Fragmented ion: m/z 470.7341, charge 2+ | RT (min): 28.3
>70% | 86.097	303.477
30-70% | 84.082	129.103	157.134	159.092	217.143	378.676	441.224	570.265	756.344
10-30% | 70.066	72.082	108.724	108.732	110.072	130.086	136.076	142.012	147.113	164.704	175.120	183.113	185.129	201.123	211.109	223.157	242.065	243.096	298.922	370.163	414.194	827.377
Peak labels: 175.12 [y1]; 441.22 [y3]; 570.27 [y4]; 756.34 [y5]; 378.68 [y5^2]; 827.38 [y6]; 414.19 [y6^2]; 185.13 [b2]; 370.16 [y5-17^2]; 157.13 [a2]; 86.10 [Imm-L/I]; 110.07 [Imm-H]; 159.09 [Imm-W]
Proposed peptide: LAWEHER
Reliability: 99%
Mods: none; Chemical formula: C42H61N13O12; Theoretical neutral mass: 939.4563 Da; Error: -2.8 ppm; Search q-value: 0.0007

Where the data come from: The analysed material came from Drosophila melanogaster. Conditions of this sample: material: cultured cells; medium: Schneider's Drosophila medium; time: 48 h. Protease: trypsin. These are HCD spectra acquired on Q Exactive HF.